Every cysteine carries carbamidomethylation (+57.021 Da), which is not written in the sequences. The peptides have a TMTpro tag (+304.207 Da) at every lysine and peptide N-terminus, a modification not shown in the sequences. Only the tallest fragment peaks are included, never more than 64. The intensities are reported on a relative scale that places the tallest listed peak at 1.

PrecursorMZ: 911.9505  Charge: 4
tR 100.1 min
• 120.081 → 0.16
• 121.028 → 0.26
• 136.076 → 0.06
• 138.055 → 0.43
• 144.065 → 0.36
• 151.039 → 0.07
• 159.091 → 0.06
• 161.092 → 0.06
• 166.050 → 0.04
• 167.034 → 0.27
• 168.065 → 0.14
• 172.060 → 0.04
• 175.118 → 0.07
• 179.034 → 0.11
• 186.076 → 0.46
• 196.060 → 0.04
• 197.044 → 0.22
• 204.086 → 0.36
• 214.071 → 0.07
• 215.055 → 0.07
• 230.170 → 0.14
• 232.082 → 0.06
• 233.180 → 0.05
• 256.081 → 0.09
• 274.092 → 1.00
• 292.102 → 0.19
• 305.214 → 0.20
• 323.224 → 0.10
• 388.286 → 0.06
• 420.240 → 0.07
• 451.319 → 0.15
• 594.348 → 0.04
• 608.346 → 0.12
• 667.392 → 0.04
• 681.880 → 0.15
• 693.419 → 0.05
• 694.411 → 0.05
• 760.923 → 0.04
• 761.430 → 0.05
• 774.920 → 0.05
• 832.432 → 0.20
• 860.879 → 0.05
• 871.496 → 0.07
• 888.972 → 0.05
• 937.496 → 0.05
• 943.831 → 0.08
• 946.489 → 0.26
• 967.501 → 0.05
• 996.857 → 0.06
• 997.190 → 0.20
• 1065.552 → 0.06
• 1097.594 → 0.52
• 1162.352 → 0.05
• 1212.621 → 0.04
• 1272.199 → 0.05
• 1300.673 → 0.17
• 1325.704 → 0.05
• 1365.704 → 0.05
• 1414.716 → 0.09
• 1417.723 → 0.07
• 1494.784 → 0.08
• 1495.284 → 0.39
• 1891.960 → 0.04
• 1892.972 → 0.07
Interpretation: DKFSEFWDLDPEVRPTSAVAA plus O-linked sugar of composition HexNAc1Hex1NeuAc1 (+656.228 Da), site not determined, probability 90%
Measured neutral mass: 3643.773 Da
Peak labels: imm. F = 120.081; HexNAc fragment = 138.055; HexNAc fragment = 144.065; imm. W = 159.091; y2 = 161.092; HexNAc-2H2O = 168.065; HexNAc-H2O = 186.076; HexNAc = 204.086; NeuAc-H2O = 274.092; NeuAc = 292.102; cleaved tag = 305.214; b1 = 420.240; b5^2 = 608.346; b6^2 = 681.880; b7^2 = 774.920; b8^2 = 832.432; y9 = 871.496; b9^2 = 888.972; b10^2 = 946.489; Y0^3 = 996.857; Y0^3+i = 997.190; y11 = 1097.594; y12 = 1212.621; y13 = 1325.704; Y0^2 = 1494.784; b10 = 1891.960; b10+i = 1892.972

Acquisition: Source species: Homo sapiens. Peptides were generated by digestion with trypsin. Spectra were acquired by HCD fragmentation; the instrument was Orbitrap Exploris 480.